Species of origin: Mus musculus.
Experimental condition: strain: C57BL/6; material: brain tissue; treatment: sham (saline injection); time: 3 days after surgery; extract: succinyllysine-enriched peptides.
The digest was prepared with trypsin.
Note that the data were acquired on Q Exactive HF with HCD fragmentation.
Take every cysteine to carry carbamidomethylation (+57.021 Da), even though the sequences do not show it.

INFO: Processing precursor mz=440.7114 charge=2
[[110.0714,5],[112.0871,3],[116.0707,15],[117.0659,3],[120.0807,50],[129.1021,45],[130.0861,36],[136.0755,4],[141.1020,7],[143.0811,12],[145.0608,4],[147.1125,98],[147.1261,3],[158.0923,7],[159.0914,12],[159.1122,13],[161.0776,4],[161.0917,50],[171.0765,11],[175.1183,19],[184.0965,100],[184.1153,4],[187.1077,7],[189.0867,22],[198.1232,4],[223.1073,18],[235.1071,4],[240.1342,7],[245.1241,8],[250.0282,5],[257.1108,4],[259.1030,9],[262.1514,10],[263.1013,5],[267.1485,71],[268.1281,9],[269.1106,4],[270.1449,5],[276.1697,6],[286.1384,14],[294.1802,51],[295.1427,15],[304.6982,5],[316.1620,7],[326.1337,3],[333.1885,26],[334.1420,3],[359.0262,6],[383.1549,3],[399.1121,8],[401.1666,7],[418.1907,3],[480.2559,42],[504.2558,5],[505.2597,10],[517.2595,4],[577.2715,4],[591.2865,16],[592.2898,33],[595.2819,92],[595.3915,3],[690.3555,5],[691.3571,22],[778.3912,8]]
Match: GK(+100.02)DFASR
Certainty: 0.90
Calculated monoisotopic mass: 879.4086 Da | Intensity explained: 28% | Species: Mus musculus | Cleavage: one end was not made by the enzyme
Annotated peaks: y1 175.1183, y2 262.1514, y3 333.1885, y4 480.2559, y5 595.2819, b2 286.1384, b3 401.1666, y1-NH3 158.0923, y2-NH3 245.1241, y3-NH3 316.1620, y5-H2O 577.2715, b2-H2O 268.1281, b2-NH3 269.1106, b3-H2O 383.1549, internal DFA 334.1420, imm. R-NH3 112.0871, imm. F 120.0807